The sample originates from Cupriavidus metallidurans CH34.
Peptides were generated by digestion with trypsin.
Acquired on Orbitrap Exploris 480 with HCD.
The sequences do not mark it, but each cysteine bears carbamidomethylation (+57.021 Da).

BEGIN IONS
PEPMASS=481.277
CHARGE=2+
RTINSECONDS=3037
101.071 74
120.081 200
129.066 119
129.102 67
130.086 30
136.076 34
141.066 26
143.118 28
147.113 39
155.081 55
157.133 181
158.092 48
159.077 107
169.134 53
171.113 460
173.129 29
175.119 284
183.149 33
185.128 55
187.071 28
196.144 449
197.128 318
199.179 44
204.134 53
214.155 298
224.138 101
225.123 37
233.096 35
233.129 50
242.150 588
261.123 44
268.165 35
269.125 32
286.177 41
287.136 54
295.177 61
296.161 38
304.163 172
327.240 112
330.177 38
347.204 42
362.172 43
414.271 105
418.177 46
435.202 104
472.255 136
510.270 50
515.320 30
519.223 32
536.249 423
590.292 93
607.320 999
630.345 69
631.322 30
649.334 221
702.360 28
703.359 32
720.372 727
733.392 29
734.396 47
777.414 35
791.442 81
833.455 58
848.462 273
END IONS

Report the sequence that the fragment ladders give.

Taking the precursor at m/z 481.277 with its charge of 2+, we get a neutral mass of 960.539 Da.

y ions in order from the C-terminus, measured from water plus a proton (19.018):
y1 175.119: +156.101 = R
y3 347.204: +172.085 = a gap that fits A + T (order open)
y4 510.270: +163.066 = Y
y5 607.320: +97.050 = P
y7 791.442: +184.122 = a gap that fits A + L/I (order open)
y8 848.462: +57.020 = G
The gap from the last y ion to the whole peptide (MH+) is 113.08, which corresponds to L/I

Start at 1.007 (a proton) and follow the b series from the N-terminus:
b2 171.113: +170.106 = a gap that fits A + V, or G + L/I (order open)
b3 242.150: +71.037 = A

From b 242.150, y 607.320 and the neutral mass: 113.08 = L/I

The steps fix LGALPY<gap 172.085>R, where a mass stands for residues that they leave open. L is written for L/I.

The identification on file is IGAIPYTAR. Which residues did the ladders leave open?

The gap of 172.085 is TA, calculated 172.085.
Whole peptide: calculated 960.539 Da, measured 960.539.

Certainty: 99%
Fragment ions: y5 = 607.320; b3 = 242.150; b2 = 171.113; a3 = 214.155; y1 = 175.119; y8 = 848.462; int. AI-28 = 157.133; y5^2 = 304.163; int. GA = 129.066; b3-18 = 224.138; y5-17 = 590.292; y7 = 791.442; int. GA-28 = 101.071; int. AI = 185.128; int. PY-28 = 233.129; y4 = 510.270; y1-17 = 158.092; int. PY = 261.123; int. PYT = 362.172; y3 = 347.204; y3-17 = 330.177; Imm-Y = 136.076; a2 = 143.118
Probably mixed in: QIALTMER/2 at m/z 481.26, with y3 = 435.202; y4 = 536.249; y5 = 649.334; y6 = 720.372; y7 = 833.455